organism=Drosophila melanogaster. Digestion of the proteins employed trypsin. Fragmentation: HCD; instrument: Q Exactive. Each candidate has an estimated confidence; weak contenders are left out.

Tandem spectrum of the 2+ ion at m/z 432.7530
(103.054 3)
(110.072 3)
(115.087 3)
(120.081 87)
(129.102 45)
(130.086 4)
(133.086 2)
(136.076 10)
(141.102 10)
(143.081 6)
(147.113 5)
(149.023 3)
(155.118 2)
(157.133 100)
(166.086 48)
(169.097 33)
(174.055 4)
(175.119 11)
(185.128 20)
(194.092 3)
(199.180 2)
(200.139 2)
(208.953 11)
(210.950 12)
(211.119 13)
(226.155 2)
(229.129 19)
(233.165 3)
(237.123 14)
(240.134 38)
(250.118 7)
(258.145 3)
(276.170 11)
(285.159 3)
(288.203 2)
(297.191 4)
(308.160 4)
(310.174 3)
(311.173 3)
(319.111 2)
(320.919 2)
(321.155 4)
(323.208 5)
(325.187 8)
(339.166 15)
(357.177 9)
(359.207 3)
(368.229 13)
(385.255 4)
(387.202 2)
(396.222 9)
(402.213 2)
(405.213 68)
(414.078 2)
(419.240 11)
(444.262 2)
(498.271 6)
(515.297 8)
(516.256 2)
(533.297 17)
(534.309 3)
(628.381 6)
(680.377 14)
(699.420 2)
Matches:
- KAFIETR (50%)
Observed mass: 863.491 Da
Peak labels: 120.081 [immonium F] | 175.119 [y1] | 200.139 [b2] | 276.170 [y2] | 387.202 [y3-H2O] | 405.213 [y3]